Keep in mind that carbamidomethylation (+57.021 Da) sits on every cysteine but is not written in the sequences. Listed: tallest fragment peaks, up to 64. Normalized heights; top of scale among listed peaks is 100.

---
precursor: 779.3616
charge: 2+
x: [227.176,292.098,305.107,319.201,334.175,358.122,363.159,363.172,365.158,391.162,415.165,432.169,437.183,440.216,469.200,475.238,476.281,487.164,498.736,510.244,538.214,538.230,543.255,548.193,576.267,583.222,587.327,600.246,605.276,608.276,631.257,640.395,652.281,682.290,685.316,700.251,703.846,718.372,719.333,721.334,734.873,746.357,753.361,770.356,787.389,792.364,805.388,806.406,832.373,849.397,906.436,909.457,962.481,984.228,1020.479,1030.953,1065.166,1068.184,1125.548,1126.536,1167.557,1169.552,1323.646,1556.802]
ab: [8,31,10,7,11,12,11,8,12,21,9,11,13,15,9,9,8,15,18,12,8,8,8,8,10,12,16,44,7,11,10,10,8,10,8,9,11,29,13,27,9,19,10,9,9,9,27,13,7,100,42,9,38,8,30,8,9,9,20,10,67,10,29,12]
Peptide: SM[+15.9949]GVFNTSMGNLQR
ID confidence: confident
Mods: oxidation on M2
Calculated monoisotopic mass: 1556.7075 Da
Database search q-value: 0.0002
Source protein: Golgi-associated RAB2B interactor protein 3 (Garin3, Q5STT6)
Taxon: Mus musculus
Observed mass: 1556.709 Da
Residues the ladder does not order: S1-M2, G10-R14
Peak identities:
292.098 b3
363.172 a4
391.162 b4
538.230 b5
587.327 y5
652.281 b6
718.372 y6
770.356 p-H2O++
787.389 y7-H2O
805.388 y7
906.436 y8
1020.479 y9
1167.557 y10
1323.646 y12

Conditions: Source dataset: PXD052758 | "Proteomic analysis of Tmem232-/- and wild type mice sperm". Sample organism: Mus musculus. The sample: material: sperm from caudal epididymis; time: 8 weeks old; multiplexed genotypes: Tmem232 knockout and wild type. Proteolytic enzyme: trypsin. The data come from timsTOF Pro. Fragments with a clear isotope pattern were recalculated as singly charged ions.